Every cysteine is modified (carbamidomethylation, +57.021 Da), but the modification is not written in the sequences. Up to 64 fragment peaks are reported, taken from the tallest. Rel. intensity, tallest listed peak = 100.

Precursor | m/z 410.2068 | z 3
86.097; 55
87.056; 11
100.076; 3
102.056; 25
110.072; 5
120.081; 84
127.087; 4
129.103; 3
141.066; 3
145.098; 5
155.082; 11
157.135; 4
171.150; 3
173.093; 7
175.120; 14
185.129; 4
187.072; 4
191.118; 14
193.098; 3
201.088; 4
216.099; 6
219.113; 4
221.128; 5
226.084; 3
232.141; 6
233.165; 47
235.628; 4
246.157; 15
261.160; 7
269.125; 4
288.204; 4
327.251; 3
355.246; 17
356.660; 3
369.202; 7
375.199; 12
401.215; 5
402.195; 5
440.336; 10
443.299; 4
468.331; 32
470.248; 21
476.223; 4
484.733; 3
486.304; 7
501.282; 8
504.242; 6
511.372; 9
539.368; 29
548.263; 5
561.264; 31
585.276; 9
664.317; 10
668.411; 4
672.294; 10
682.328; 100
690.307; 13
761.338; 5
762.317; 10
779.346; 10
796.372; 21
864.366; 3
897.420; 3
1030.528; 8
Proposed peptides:
  FIATNPDTHGR - 0.99
Mods: none
Precursor error: -0.9 ppm
Intensity explained: 57%
Interpreted peaks: [(86.097, "immonium L/I"), (87.056, "immonium N"), (110.072, "immonium H"), (120.081, "immonium F"), (145.098, "AT-CO internal"), (155.082, "AT-H2O internal"), (157.135, "IA-CO internal"), (173.093, "AT internal"), (175.120, "y1"), (185.129, "IA internal"), (216.099, "TN internal"), (232.141, "y2"), (233.165, "a2"), (235.628, "y4^2"), (261.160, "b2"), (369.202, "y3"), (470.248, "y4"), (476.223, "y9-NH3^2"), (484.733, "y9^2"), (585.276, "y5"), (664.317, "y6-H2O"), (682.328, "y6"), (779.346, "y7-NH3"), (796.372, "y7"), (897.420, "y8")]

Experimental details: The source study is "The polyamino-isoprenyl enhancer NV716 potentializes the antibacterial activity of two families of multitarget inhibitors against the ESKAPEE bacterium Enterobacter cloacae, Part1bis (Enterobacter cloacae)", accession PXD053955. The sample analysed here came from Enterobacter cloacae. Sample details: strain: ATCC 23355; material: cell lysate; extract: streptavidin enrichment of click-labelled proteins. Digestion was done with trypsin. The instrument used was Q Exactive Plus. Peaks come from MaxQuant's processed lists, in which most multiply charged fragments are given as 1+.